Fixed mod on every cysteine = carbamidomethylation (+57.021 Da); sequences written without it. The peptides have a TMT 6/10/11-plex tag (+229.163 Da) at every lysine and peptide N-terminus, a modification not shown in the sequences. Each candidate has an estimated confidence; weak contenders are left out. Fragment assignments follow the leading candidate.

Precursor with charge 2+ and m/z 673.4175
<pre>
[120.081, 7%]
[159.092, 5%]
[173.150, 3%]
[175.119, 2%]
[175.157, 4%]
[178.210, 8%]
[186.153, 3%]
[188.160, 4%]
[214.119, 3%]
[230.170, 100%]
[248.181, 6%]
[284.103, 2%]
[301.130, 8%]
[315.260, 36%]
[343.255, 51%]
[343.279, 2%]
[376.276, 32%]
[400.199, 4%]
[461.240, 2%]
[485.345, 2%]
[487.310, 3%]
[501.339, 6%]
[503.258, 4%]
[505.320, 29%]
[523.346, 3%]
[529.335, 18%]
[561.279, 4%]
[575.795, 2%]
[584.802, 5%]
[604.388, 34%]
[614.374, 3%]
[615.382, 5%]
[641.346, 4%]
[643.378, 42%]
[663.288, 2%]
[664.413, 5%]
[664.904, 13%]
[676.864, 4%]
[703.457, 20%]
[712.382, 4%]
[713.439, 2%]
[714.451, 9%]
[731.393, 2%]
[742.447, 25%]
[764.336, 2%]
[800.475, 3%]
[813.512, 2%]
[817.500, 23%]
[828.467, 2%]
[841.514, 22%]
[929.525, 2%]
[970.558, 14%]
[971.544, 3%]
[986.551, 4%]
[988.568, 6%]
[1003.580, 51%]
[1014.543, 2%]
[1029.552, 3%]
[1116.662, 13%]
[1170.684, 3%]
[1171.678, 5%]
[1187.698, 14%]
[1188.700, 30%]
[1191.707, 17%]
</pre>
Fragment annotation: 376.28: y1 +K | 505.32: y2 +E | 604.39: y3 +V | 703.46: y4 +V | 817.50: y5 +N | 1003.58: y6 +W | 343.26: b1 +I | 529.34: b2 +W | 643.38: b3 +N | 742.45: b4 +V | 841.51: b5 +V | 970.56: b6 +E | 487.31: y2-H2O | 800.48: y5-NH3 | 986.55: y6-NH3 | 315.26: a1 | 501.34: a2 | 615.38: a3 | 714.45: a4 | 664.41: precursor-H2O^2 | 664.90: precursor-NH3^2 | 214.12: int(NV) | 301.13: int(WN) | 400.20: int(WNV) | 159.09: W immonium | 230.17: whole tag
Candidate: IWNVVEK
Match confidence: 99%
Formula: C58[13C]8H106N12[15N]2O15; Calculated mass: 1344.8171 Da; Mass error: +2.5 ppm; Cleavages seen: 6 of 6; Source protein: Complement C3 (C3, A0ABI8ASK7); Neutral mass: 1344.820 Da

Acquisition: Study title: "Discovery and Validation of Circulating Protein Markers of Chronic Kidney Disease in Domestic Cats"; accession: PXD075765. The material is from Felis catus. Enzyme: trypsin. Data were collected on Orbitrap Fusion Lumos.